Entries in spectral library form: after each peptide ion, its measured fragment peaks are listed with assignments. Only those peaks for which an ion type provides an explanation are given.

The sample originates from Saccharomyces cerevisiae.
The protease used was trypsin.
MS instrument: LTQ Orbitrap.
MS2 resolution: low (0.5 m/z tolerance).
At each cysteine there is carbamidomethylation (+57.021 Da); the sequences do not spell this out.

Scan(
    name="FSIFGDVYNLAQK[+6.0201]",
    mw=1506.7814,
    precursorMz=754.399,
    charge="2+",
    MZ=np.array([1013.47, 742.48, 1160.57, 956.48, 579.56, 637.41, 841.59, 330.29, 465.38, 649.29, 467.26, 743.36, 495.27]),
    int=np.array([100, 84, 68, 32, 29, 25, 22, 12, 11, 11, 10, 9, 9]),
    ann=["y9", "y6", "y10", "y8", "y5", "y11 2+", "y7", "b3-H2O", "y4", "b6-H2O", "a4", "y6 M+1", "b4"]
)
Conf.: firm